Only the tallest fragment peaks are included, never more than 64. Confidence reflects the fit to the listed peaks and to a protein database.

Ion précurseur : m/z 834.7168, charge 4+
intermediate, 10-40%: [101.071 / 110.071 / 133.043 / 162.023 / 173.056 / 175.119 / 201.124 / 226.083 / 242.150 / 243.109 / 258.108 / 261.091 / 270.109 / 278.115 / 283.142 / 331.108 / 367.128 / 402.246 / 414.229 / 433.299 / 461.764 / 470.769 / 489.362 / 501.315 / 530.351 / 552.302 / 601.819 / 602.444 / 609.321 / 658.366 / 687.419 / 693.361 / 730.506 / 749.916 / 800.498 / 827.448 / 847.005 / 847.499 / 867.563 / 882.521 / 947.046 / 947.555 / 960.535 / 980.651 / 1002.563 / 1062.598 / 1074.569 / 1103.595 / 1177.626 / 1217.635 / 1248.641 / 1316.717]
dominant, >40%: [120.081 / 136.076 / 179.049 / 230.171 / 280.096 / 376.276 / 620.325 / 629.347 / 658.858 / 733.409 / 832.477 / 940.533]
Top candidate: (tmt)-FNELVQNQLQEASQQLQQLHQIIK(tmt) (secure, 99%)
Modified residues: a TMT 6/10/11-plex tag on the N-terminus and a TMT 6/10/11-plex tag on K24
Error: -0.7 ppm
Share of listed intensity explained: 39%
Source protein: Apolipoprotein B (APOB, A0A8I3S4D1)
Position in protein: 4240-4263
Residues whose order the peaks leave open: F1-E3, Q8-Q10, S13-Q18
Fragment annotation: 376.28 is y1 | 489.36 is y2 | 602.44 is y3 | 730.51 is y4 | 867.56 is y5 | 980.65 is y6 | 847.01 is y12^2 | 882.52 is y13^2 | 947.05 is y14^2 | 620.33 is b3 | 733.41 is b4 | 832.48 is b5 | 960.54 is b6 | 1074.57 is b7 | 1002.56 is y15-NH3^2 | 101.07 is immonium Q | 110.07 is immonium H | 120.08 is immonium F | 230.17 is tag ion | 947.56 is y14^2 iso1

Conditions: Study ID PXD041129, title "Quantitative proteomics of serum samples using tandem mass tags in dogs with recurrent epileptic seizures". Organism of origin: Canis lupus. Recorded for this sample: material: serum. Digestion protease: trypsin. Instrument for these spectra: Q Exactive.